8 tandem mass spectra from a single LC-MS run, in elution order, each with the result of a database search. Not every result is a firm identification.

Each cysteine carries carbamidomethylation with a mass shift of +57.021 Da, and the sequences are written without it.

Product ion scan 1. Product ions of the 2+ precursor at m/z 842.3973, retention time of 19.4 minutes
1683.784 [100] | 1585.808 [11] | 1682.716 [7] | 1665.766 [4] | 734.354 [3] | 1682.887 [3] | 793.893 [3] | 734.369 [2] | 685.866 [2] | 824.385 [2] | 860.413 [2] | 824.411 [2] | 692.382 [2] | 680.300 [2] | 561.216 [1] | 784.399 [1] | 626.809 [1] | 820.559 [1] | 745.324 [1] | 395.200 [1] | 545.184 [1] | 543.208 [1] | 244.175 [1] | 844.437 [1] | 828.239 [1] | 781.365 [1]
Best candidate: SESQESLVTS[Phospho]PSKPK
Match probability: 55%
Could also be: SESQESLVTSPS[Phospho]KPK [20%]; SESQESLVT[Phospho]SPSKPK [10%]
Marked peaks, assuming the first: 1683.784: precursor, 734.354: y13^2+, 824.385: y7, 561.216: b5, 626.809: y11^2+

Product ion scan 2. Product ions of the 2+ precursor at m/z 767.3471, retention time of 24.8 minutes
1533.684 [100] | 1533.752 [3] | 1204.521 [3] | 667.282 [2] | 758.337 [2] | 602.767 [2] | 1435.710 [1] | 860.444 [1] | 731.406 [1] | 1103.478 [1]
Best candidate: SLETY[Phospho]ERLEADK
Match probability: 90%
Formula: C62H101N16O27P
Order taken from the database: S1-L2, R7-K12
Marked peaks: 1533.684: precursor, 1204.521: y9, 667.282: y10^2+, 758.337: precursor-H2O^2+, 602.767: y9^2+, 860.444: y7, 731.406: y6, 1103.478: y8

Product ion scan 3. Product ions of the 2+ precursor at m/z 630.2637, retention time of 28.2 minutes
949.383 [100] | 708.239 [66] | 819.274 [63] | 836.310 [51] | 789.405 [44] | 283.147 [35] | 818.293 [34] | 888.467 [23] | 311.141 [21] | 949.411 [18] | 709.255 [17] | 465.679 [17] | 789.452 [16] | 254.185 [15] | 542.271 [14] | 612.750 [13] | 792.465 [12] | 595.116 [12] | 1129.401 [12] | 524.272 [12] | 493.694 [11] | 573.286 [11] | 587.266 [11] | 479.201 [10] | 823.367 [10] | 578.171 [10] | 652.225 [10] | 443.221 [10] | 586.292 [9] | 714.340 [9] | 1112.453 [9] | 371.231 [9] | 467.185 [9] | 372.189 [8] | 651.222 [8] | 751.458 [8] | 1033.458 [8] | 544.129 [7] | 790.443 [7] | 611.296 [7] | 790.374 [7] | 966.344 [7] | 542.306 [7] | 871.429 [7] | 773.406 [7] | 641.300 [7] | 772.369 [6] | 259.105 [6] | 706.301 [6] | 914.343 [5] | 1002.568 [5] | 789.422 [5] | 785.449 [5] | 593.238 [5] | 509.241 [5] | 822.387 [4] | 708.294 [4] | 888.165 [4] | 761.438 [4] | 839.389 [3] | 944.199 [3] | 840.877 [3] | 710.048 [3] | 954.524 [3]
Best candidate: FYLQGY[Phospho]CTK
Match probability: 98%
Formula: C55H79N12O18PS
Order taken from the database: Y6-K9
Marked peaks: 949.383: y7, 708.239: y5, 819.274: y6-NH3, 836.310: y6, 283.147: a2, 818.293: y6-H2O, 311.141: b2, 1112.453: y8, 651.222: y4

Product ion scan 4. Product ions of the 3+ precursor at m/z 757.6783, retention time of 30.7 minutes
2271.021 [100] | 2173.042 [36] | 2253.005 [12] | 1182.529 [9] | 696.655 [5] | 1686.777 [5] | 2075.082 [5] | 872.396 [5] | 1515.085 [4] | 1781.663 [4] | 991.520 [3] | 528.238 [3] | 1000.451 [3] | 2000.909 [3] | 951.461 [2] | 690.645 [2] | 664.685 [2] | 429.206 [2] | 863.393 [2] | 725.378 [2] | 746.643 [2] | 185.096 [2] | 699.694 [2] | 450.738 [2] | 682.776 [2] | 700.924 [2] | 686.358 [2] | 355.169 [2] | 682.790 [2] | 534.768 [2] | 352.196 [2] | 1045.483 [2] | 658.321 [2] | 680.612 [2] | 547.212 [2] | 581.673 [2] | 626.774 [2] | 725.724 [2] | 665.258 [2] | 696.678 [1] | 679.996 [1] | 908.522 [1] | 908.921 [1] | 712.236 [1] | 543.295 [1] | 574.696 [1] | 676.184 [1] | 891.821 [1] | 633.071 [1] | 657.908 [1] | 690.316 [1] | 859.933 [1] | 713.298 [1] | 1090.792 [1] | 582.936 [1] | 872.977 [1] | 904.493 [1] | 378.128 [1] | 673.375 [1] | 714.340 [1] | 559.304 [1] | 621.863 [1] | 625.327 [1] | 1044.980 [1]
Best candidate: SPSGGAAGPLLT[Phospho]PSQS[Phospho]LDGSRR
Match probability: 75%
Could also be: SPSGGAAGPLLT[Phospho]PS[Phospho]QSLDGSRR [10%]; anything else [15%]
Marked peaks, assuming the first: 2271.021: precursor, 1182.529: y10, 1686.777: y14, 872.396: y15^2+, 991.520: b12-H3PO4, 528.238: b7, 1000.451: y19^2+, 951.461: y19-H3PO4^2+, 863.393: y15-H2O^2+, 450.738: y8-H3PO4^2+, 686.358: y6-NH3, 352.196: y6^2+

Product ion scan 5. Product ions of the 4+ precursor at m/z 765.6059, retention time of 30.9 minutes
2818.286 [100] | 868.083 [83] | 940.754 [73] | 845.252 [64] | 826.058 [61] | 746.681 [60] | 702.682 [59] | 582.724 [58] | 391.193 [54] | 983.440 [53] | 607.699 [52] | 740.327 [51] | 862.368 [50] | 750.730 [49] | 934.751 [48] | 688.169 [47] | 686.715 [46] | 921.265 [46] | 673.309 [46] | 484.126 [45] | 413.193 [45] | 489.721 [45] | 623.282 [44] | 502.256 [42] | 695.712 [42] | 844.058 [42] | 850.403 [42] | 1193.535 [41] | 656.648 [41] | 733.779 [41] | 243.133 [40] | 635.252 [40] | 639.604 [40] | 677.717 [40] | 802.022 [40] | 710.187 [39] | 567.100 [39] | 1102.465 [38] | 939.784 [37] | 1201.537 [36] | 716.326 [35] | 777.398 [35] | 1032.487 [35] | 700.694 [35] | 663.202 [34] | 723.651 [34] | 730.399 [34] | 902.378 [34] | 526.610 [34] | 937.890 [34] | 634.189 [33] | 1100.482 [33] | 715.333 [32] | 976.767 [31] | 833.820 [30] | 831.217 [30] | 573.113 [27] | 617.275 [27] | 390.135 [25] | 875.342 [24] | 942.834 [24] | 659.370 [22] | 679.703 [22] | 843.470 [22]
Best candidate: TTCLFLHLRTHTEERPYECNHCGK
Match probability: 10%
Could also be: LEDT[Phospho]AGDTGHSSLEAPRSPDTLAPVASER [10%]; LEDTAGDTGHSS[Phospho]LEAPRSPDTLAPVASER [10%]; LEDTAGDTGHS[Phospho]SLEAPRSPDTLAPVASER [10%]; anything else [60%]
Marked peaks, assuming the first: 582.724: y9^2+, 623.282: b5

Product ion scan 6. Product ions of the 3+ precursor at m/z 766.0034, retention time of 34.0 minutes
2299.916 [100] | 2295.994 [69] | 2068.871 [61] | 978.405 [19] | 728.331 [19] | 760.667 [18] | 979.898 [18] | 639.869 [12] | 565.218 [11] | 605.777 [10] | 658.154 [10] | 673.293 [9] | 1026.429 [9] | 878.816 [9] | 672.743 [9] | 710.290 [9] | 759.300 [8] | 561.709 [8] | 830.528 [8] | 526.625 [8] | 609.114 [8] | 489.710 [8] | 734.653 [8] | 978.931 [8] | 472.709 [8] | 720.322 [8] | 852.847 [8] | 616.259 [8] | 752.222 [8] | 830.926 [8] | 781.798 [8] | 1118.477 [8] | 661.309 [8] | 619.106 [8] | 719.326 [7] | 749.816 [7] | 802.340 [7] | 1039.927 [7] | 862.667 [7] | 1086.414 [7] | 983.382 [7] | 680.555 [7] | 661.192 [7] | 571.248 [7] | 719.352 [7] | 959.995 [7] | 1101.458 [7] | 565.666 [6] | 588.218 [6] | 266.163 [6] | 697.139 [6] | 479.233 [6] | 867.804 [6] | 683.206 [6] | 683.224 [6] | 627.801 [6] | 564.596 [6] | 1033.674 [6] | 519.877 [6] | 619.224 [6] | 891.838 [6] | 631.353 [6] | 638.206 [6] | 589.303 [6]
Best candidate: NLLY[Phospho]QEHSISSIY[Phospho]PESQK
Match probability: 80%
Could also be: anything else [20%]
Marked peaks: 2295.994: precursor, 2068.871: y16, 978.405: b7, 728.331: y12^2+, 1026.429: y16-NH3^2+, 489.710: b7^2+, 472.709: y7^2+, 1118.477: y9, 719.326: y12-H2O^2+, 1101.458: y9-NH3

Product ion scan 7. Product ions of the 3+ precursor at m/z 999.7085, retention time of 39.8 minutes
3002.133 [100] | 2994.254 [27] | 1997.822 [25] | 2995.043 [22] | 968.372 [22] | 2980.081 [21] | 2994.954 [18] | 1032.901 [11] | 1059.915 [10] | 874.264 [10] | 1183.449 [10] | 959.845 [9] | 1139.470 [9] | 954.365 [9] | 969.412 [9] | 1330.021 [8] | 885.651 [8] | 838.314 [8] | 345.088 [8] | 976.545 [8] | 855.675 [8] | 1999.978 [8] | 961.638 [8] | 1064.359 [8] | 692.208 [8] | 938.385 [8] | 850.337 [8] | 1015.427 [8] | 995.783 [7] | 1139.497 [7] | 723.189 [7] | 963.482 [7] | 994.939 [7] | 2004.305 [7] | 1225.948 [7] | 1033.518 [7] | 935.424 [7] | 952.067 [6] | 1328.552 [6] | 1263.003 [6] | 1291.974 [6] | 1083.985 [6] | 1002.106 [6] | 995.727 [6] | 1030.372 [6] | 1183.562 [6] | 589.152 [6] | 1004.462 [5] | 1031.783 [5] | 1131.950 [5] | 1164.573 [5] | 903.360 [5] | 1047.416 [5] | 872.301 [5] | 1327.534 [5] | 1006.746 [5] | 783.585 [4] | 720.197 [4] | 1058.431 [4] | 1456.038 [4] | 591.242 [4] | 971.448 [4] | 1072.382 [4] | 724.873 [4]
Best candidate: TY[Phospho]EDMTLEELEDHEDEFNEEDER
Match probability: 60%
Could also be: anything else [40%]
Marked peaks: 1139.470: y18^2+, 838.314: y13-NH3^2+, 345.088: b2, 938.385: y7, 1030.372: b16^2+, 589.152: b4, 903.360: y14^2+, 720.197: b5

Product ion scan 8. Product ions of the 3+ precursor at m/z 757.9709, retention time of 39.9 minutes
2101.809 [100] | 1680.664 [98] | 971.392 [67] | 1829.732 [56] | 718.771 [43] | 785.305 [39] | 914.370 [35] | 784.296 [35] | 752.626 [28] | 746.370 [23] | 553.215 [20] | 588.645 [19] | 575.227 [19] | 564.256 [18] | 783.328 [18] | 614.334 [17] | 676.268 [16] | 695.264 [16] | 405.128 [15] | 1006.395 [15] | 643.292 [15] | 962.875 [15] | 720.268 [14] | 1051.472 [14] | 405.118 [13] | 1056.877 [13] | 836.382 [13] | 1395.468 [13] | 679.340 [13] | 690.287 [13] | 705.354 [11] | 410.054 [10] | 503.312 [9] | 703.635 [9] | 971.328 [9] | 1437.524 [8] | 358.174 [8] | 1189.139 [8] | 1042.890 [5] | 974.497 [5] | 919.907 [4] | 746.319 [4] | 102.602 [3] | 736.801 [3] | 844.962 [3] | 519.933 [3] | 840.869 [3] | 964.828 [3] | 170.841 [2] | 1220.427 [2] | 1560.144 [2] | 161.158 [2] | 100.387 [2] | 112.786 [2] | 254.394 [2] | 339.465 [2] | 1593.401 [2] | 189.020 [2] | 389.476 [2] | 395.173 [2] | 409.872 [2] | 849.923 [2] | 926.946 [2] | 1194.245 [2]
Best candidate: GLCNFLMSDEEY[Phospho]DDRTAR
Match probability: 90%
Formula: C90H139N26O37PS2
Order taken from the database: G1-L2, S8-D14, R15-R18
Marked peaks: 2101.809: y16, 1680.664: y13, 971.392: y15^2+, 718.771: y11^2+, 914.370: y14^2+, 784.296: y12^2+, 575.227: b5-NH3, 962.875: y15-NH3^2+, 836.382: b7, 503.312: y4, 1042.890: y16-NH3^2+

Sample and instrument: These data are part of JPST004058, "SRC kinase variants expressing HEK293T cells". Sample source (organism): Homo sapiens. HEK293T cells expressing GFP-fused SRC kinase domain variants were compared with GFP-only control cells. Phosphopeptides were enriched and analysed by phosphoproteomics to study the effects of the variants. Proteins were digested with trypsin.